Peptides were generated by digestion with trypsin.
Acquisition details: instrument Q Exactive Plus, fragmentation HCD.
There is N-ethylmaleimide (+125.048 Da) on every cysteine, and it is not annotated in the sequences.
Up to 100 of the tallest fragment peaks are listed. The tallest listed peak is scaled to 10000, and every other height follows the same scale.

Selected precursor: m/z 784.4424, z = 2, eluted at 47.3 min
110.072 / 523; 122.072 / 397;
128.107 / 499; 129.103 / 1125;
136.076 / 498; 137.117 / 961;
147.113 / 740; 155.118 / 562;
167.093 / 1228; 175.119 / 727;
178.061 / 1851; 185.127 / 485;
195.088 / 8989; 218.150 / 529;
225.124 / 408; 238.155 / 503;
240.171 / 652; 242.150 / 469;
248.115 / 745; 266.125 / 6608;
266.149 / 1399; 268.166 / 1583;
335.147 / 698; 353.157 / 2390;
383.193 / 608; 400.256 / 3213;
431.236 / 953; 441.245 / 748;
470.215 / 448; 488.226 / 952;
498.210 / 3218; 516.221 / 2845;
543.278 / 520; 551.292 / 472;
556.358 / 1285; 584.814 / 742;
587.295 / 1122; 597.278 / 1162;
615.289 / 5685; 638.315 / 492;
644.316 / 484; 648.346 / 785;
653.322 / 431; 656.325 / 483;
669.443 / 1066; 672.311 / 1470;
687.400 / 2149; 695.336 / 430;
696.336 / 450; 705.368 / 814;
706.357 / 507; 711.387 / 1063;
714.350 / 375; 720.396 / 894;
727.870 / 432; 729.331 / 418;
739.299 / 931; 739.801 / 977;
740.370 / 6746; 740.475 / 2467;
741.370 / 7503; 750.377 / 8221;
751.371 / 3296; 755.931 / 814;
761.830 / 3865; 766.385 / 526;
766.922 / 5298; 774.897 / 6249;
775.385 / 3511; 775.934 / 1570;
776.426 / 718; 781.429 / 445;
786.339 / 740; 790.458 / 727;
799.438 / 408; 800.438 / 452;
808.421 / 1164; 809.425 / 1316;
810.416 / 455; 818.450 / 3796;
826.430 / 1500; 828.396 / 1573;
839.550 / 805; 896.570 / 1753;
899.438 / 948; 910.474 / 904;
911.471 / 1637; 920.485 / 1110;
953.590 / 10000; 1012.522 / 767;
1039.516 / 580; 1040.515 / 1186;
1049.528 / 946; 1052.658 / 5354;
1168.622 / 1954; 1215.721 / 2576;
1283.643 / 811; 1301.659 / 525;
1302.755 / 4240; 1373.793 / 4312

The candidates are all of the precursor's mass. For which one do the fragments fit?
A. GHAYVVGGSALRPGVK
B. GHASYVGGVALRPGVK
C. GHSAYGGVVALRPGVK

Candidate B. Matched b and y ions by option: 18 for A, 27 for B and 21 for C.

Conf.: 99%
Assigned peaks: 953.590 (y(10)), 195.088 (b(2)), 266.125 (b(3)), 615.289 (b(6)), 1052.658 (y(11)), 1373.793 (y(14)), 1302.755 (y(13)), 498.210 (b(5)-18), 400.256 (y(4)), 516.221 (b(5)), 1215.721 (y(12)), 740.475 (y(7)), 353.157 (b(4)), 687.400 (y(14)^2), 1168.622 (b(12)), 896.570 (y(9)), 828.396 (b(9)), 775.934 (prec-17^2), 672.311 (b(7)), 556.358 (y(5)), 167.093 (a(2)), 597.278 (b(6)-18), 129.103 (y(1)-18), 587.295 (a(6)), 669.443 (y(6)), 711.387 (b(15)^2), 488.226 (a(5)), 899.438 (b(10)), 755.931 (y(15)^2), 839.550 (y(8)), 1012.522 (b(11)), 248.115 (b(3)-18), 584.814 (b(12)^2), 147.113 (y(1)), 335.147 (b(4)-18), 110.072 (immonium H), 136.076 (immonium Y), 185.127 (internal AL), 644.316 (a(7)), 729.331 (b(8))